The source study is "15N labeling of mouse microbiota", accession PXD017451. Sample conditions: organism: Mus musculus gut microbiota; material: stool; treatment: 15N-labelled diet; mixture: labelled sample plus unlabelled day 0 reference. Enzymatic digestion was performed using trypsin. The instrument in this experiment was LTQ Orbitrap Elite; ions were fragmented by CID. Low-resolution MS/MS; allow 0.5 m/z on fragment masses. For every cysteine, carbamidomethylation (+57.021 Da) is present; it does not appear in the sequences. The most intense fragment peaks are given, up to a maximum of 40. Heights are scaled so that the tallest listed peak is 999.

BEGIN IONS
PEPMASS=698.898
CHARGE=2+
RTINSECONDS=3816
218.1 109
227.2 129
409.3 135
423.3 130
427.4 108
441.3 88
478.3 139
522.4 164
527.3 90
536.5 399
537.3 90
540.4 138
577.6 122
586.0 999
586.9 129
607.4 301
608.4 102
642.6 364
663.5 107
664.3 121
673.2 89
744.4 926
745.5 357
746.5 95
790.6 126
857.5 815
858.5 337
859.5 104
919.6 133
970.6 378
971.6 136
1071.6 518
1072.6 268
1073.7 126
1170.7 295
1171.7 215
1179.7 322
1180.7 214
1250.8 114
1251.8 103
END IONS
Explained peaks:
* 218.1 = y2
* 478.3 = y4
* 607.4 = y5
* 744.4 = y6
* 857.5 = y7
* 970.6 = y8
* 1071.6 = y9
* 536.5 = y9^2
* 1170.7 = y10
* 586.0 = y10^2
* 642.6 = y11^2
* 227.2 = b2
* 427.4 = b4
* 540.4 = b5
* 790.6 = b7
* 919.6 = b8
* 1179.7 = b10
* 1250.8 = b11
* 527.3 = y9-H2O^2
* 409.3 = b4-H2O
* 522.4 = b5-H2O
* 608.4 = y5 13C
* 745.5 = y6 13C
* 858.5 = y7 13C
* 971.6 = y8 13C
* 1072.6 = y9 13C
* 1171.7 = y10 13C
* 1180.7 = b10 13C
* 1251.8 = b11 13C
Top candidate: ILVTLLHEMQ[Deamidated]AK
Conf.: 0.98
Mods: deamidation on Q10
Molecular formula: C63H109N15O18S
Calculated mass: 1395.7796 Da
Bonds covered: 10 of 11
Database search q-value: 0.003
Order taken from the database: M9-Q10